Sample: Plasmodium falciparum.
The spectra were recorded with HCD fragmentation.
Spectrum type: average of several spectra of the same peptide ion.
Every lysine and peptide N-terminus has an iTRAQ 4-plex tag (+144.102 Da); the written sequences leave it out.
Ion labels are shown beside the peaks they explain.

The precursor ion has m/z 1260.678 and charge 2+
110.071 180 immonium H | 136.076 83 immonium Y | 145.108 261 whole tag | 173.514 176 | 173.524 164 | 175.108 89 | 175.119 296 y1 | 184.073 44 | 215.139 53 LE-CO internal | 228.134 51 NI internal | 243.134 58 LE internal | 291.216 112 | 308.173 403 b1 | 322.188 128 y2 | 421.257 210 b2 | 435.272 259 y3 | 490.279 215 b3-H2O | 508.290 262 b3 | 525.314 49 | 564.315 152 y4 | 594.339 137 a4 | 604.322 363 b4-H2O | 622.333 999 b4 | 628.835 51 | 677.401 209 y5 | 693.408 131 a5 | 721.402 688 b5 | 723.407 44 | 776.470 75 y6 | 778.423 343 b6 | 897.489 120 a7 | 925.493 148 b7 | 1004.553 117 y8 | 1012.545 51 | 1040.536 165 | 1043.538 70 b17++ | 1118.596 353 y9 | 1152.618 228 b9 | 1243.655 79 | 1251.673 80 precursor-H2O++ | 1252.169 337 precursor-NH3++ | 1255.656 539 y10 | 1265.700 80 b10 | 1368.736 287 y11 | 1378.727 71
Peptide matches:
* YLSNVGFNIIHNNNVLELFR, 0.99
Mods: only the fixed ones | Chemical formula: C113[13C]3H178N31[15N]O31 | Theoretical neutral mass: 2519.3407 Da | Explained intensity: 88%